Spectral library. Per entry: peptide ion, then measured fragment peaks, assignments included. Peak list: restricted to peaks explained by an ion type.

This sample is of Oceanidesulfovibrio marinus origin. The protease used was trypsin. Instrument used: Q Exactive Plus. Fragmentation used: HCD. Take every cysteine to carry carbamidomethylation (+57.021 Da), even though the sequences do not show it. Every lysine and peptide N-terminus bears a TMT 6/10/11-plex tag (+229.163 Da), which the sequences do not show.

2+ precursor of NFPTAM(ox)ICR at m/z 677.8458
```
133.043, 1 "C(cam) immonium"
158.092, 1 "y1-NH3+"
175.119, 6 "y1+"
230.170, 10 "tag ion"
316.217, 2 "a1+"
318.122, 4 "y2-NH3+"
344.212, 7 "b1+"
463.286, 5 "a2+"
491.281, 6 "b2+"
645.844, 100 "prec-CH4SO++"
668.835, 2 "prec-H2O++"
669.330, 2 "prec-NH3++"
760.420, 2 "b5+"
800.408, 5 "y7-CH4SO+"
843.454, 2 "b6-CH4SO+"
864.405, 2 "y7+"
907.453, 2 "b6+"
947.476, 2 "y8-CH4SO+"
956.537, 1 "b7-CH4SO+"
```
Posterior probability: 99%